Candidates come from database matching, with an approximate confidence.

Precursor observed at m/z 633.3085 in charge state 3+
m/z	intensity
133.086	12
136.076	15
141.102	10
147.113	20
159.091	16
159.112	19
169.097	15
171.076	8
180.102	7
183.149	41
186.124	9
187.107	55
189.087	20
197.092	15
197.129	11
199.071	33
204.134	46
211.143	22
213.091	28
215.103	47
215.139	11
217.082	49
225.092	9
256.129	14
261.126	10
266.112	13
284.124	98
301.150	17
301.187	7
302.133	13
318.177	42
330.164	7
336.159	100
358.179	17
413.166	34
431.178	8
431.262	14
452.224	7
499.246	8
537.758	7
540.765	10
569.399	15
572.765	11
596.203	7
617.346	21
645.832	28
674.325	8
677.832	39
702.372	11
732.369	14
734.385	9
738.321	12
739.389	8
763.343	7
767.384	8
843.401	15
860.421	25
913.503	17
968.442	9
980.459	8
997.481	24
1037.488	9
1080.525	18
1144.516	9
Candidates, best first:
1. (fo)-SVSELPIM(ox)HQDWLNGK - 75%
2. S(fo)VSELPIM(ox)HQDWLNGK - 5%
3. anything else - 20%
Localization is not certain.
Peaks accounted for (first sequence):
133.086	12	none
136.076	15	none
141.102	10	none
147.113	20	y1
159.091	16	W immonium
159.112	19	none
169.097	15	none
171.076	8	none
180.102	7	none
183.149	41	internal LP-CO
186.124	9	y2-H2O
187.107	55	a2
189.087	20	internal SE-CO
197.092	15	b2-H2O
197.129	11	none
199.071	33	internal SE-H2O
204.134	46	y2
211.143	22	internal LP
213.091	28	none
215.103	47	b2
215.139	11	none
217.082	49	internal SE
225.092	9	none
256.129	14	none
261.126	10	internal IM(ox)
266.112	13	none
284.124	98	b3-H2O
301.150	17	y3-NH3
301.187	7	none
302.133	13	b3
318.177	42	y3
330.164	7	internal SEL
336.159	100	none
358.179	17	y6-NH3 2+
413.166	34	b4-H2O
431.178	8	b4
431.262	14	y4
452.224	7	none
499.246	8	y8 2+
537.758	7	none
540.765	10	y9-CH4SO 2+
569.399	15	none
572.765	11	y9 2+
596.203	7	none
617.346	21	y5
645.832	28	y11-CH4SO 2+
674.325	8	none
677.832	39	y11 2+
702.372	11	none
732.369	14	y6
734.385	9	none
738.321	12	internal PIM(ox)HQD
739.389	8	none
763.343	7	none
767.384	8	none
843.401	15	y7-NH3
860.421	25	y7
913.503	17	none
968.442	9	none
980.459	8	y8-NH3
997.481	24	y8
1037.488	9	none
1080.525	18	y9-CH4SO
1144.516	9	y9

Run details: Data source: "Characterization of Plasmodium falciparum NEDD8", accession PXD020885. Species sampled: Saccharomyces cerevisiae. Recorded for this sample: strain: BY4741; material: anti-HA immunoprecipitate of cell lysate; genotype: rub1 deletion expressing HA-tagged P. falciparum NEDD8; treatment: anti-HA immunoprecipitation; medium: YPD; extract: in-gel tryptic digest. For digestion, trypsin was used. Fragmentation by HCD; spectra measured on Q Exactive HF.